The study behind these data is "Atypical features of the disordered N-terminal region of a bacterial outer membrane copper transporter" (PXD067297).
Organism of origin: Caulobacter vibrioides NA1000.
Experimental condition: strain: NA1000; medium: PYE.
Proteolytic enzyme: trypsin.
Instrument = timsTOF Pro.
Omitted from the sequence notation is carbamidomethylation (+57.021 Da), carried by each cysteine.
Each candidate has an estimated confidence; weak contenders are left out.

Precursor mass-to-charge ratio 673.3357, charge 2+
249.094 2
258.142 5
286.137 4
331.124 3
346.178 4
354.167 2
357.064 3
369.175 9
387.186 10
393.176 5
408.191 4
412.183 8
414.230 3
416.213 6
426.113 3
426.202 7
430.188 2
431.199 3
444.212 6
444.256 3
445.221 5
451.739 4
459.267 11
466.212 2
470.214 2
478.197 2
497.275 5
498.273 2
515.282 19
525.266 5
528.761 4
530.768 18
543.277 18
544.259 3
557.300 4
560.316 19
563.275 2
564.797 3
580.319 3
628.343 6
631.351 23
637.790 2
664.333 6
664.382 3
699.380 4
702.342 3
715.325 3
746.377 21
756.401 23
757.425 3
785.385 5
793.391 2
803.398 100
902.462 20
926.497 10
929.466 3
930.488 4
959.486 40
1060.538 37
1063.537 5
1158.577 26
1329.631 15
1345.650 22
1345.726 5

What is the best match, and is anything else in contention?
DGITGVGDATLNGR
Probability: 99%

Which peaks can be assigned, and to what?
258.14: a_3 | 286.14: b_3 | 346.18: y_3 | 369.18: b_4-H2O | 387.19: b_4 | 416.21: a_5 | 426.20: b_5-H2O | 444.21: b_5 | 451.74: y_9++ | 459.27: y_4 | 515.28: a_6 | 525.27: b_6-H2O | 530.77: y_11++ | 543.28: b_6 | 560.32: y_5 | 631.35: y_6 | 664.33: precursor-H2O++ | 715.33: b_8 | 746.38: y_7 | 785.39: y_8-H2O | 803.40: y_8 | 902.46: y_9 | 959.49: y_10 | 1060.54: y_11